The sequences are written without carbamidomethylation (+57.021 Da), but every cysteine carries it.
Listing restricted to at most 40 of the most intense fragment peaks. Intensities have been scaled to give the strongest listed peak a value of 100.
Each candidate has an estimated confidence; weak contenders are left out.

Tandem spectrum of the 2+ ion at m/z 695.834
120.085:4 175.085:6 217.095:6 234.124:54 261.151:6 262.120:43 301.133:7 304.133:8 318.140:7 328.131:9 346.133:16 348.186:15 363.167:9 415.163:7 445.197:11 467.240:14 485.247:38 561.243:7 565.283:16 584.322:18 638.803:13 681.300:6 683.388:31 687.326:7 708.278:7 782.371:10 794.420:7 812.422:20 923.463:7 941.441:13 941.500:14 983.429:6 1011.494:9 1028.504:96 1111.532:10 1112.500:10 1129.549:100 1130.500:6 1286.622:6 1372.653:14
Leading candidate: NFTSEEVVHSNK [0.99]
PTMs: none
Molecular formula: C59H91N17O22
Bond coverage: 9 of 11
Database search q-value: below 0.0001
From protein: L-lactate dehydrogenase (LDHAL6B, A0A0K0KW08)
Measured neutral mass: 1389.653 Da
Stretches of unproven order: S4-E5, N11-K12
Fragment annotation:
* 234.124 = a2
* 261.151 = y2
* 262.120 = b2
* 346.133 = b3-NH3
* 348.186 = y3
* 363.167 = b3
* 445.197 = internal SEEV
* 467.240 = y4-H2O
* 485.247 = y4
* 565.283 = y10^2+
* 584.322 = y5
* 638.803 = y11^2+
* 683.388 = y6
* 687.326 = prec-NH3^2+
* 708.278 = b6
* 794.420 = y7-H2O
* 812.422 = y7
* 923.463 = y8-H2O
* 1011.494 = y9-NH3
* 1028.504 = y9
* 1111.532 = y10-H2O
* 1112.500 = b10-H2O
* 1129.549 = y10
* 1130.500 = b10

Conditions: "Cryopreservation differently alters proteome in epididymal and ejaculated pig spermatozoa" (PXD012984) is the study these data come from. The sample was prepared from Sus scrofa domesticus. Sperm pellets extracted in urea/thiourea/CHAPS buffer, cleaned by 1D SDS-PAGE, in-gel trypsin digestion; nanoLC C18 180 min gradient on TripleTOF 5600, data-dependent acquisition for the spectral library and SWATH for quantification. The protein sample was treated with trypsin for digestion. Measured on TripleTOF 5600.